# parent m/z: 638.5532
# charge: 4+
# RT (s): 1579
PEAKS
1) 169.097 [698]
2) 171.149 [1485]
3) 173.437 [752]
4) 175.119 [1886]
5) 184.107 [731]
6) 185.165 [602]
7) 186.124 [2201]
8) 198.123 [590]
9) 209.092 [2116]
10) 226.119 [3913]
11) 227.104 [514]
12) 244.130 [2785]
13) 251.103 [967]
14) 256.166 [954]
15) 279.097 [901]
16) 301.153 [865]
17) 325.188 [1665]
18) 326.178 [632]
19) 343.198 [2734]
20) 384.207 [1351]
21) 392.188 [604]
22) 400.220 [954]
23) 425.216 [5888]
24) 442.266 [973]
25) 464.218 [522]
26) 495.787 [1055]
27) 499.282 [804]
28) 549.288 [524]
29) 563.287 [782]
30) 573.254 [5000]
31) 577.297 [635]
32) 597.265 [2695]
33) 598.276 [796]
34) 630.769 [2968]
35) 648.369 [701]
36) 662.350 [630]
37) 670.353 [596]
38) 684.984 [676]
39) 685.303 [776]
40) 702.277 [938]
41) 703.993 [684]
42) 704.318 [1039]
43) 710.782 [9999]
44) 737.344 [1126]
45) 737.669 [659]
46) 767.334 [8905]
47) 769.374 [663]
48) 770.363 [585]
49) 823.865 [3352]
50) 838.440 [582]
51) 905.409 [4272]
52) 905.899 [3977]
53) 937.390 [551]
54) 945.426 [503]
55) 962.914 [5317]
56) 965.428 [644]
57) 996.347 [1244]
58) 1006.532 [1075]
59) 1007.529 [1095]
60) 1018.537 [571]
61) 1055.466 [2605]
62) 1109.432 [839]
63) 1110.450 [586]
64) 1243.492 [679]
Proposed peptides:
#1 DKVVGKDYLLC[+57.0215]DYNRDGDSYR (confidence 99%)
Molecular formula: C109H167N31O38S
Precursor mass error: +1.1 ppm
Backbone bonds with an ion: 14 of 20
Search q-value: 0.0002
Neutral mass: 2550.184 Da
Fragment assignments: y1+ at 175.119; int(GK) at 186.124; b2-H2O+ at 226.119; b2-NH3+ at 227.104; b2+ at 244.130; int(SY) at 251.103; int(VVG) at 256.166; int(DY) at 279.097; int(GKD) at 301.153; b3-H2O+ at 325.188; b3+ at 343.198; int(VGKD) at 400.220; y3+ at 425.216; b4+ at 442.266; int(GKDY) at 464.218; b5+ at 499.282; y9++ at 573.254; y5+ at 597.265; y10++ at 630.769; y16+++ at 684.984; y11-NH3++ at 702.277; y17+++ at 703.993; y11++ at 710.782; y12++ at 767.334; y13++ at 823.865; y14++ at 905.409; y15++ at 962.914; b9+ at 1018.537; y17++ at 1055.466; y10-NH3+ at 1243.492

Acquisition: The biological material was derived from Mus musculus. The digestion used trypsin. These are HCD spectra acquired on Orbitrap Fusion.